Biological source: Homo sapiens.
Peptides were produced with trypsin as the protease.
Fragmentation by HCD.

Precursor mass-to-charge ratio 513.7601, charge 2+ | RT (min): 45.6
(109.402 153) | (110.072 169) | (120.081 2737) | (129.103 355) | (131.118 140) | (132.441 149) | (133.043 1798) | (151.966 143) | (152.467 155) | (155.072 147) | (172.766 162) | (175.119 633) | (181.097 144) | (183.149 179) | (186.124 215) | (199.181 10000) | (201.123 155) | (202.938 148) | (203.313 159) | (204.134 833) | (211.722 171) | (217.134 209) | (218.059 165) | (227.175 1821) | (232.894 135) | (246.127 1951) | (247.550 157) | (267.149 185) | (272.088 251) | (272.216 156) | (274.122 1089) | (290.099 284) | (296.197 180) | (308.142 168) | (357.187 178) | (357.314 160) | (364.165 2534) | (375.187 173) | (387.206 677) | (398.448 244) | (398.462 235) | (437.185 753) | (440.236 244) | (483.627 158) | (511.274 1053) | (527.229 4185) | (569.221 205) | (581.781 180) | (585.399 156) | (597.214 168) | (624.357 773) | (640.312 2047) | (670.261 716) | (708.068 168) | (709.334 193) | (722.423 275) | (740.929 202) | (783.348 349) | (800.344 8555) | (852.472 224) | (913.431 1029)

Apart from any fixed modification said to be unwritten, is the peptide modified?
Yes, this peptide carries carbamidomethylation on C3 and carbamidomethylation on C6.

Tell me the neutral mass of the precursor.
It comes to 1025.506 Da, via (m/z − 1.00728) × 2.

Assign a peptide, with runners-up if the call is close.
LIC[+57.0215]IYC[+57.0215]GK, probability 99%

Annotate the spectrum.
199.181 = a2 | 800.344 = y6 | 527.229 = y4 | 364.165 = y3 | 640.312 = y5 | 246.127 = internal-IC[+57.0215]-CO | 227.175 = b2 | 133.043 = imm(C(cam)) | 274.122 = internal-IC[+57.0215] | 913.431 = y7 | 204.134 = y2 | 437.185 = internal-C[+57.0215]IY | 387.206 = b3 | 129.103 = y1-H2O | 186.124 = y2-H2O | 597.214 = internal-C[+57.0215]IYC[+57.0215] | 218.059 = internal-C[+57.0215]G

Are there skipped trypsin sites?
Zero.